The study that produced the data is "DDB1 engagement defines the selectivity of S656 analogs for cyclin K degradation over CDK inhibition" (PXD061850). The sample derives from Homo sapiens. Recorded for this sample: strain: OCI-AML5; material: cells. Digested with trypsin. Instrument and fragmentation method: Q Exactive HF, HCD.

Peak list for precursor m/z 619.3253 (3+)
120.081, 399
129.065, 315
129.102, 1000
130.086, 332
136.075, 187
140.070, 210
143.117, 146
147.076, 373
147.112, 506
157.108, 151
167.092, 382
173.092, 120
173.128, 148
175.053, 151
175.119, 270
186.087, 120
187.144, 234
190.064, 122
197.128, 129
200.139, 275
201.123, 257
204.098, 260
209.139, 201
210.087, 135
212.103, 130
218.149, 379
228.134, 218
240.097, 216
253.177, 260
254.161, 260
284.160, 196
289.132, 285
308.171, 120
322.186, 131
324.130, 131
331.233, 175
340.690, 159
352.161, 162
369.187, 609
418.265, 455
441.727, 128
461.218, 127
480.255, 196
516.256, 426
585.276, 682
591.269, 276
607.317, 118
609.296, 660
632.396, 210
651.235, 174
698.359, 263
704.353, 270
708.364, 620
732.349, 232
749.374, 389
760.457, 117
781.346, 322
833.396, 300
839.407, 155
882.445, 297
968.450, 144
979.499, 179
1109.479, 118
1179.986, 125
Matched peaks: 147.112 = y1 +K, 218.149 = y2 +A, 331.233 = y3 +I, 418.265 = y4 +S, 632.396 = y6 +TI, 760.457 = y7 +Q, 173.092 = b2 +TA, 480.255 = b4 +IH[Carbamidomethyl], 609.296 = b5 +E, 708.364 = b6 +V, 839.407 = b7 +M, 968.450 = b8 +E, 129.102 = y1-H2O, 130.086 = y1-NH3, 200.139 = y2-H2O, 201.123 = y2-NH3
Peptide call: TAIH[Carbamidomethyl]EVMEQQTISIAK - 35%; or [Carbamidomethyl]-TAIHEVMEQQTISIAK - 35%; or anything else - 30%
The site of the modification is ambiguous.